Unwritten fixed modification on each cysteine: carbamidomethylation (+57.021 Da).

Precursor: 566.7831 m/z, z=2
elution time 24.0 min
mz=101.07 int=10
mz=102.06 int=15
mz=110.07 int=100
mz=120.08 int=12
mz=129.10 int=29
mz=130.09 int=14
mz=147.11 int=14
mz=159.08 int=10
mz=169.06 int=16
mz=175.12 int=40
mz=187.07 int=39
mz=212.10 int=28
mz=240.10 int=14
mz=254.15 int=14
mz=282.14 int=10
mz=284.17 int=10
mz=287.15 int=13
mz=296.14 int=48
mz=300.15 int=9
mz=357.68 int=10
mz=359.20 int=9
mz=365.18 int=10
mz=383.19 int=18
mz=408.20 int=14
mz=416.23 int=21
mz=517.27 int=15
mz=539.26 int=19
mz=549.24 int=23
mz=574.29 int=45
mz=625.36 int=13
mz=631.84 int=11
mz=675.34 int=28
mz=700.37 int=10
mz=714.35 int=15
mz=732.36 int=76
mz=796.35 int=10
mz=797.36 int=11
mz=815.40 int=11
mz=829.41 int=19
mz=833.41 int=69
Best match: EGLTGTGTGPSR - 99%
Share of listed intensity explained: 52%; Bond coverage: 9 of 11; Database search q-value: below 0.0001; From protein: DnaJ homolog subfamily B member 2 (DNAJB2, P25686); Stretches of unproven order: E1-G2, P10-S11
Annotated peaks: y(8) = 732.36, y(9) = 833.41, y(6) = 574.29, y(1) = 175.12, b(2) = 187.07, y(7) = 675.34, y(4) = 416.23, b(4)-H2O = 383.19, b(2)-H2O = 169.06, y(5) = 517.27, a(1) = 102.06, y(8)-H2O = 714.35, y(9)-H2O^2 = 408.20, y(9)-H2O = 815.40, b(3)-H2O = 282.14, a(2) = 159.08, y(8)-H2O^2 = 357.68, b(3) = 300.15, y(3) = 359.20

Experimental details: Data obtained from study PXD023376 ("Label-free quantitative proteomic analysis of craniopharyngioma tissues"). Taxon: Homo sapiens. Conditions of this sample: material: tumor tissue; clinical group: adamantinomatous craniopharyngioma. The protease used was trypsin. These are HCD spectra acquired on Q Exactive Plus.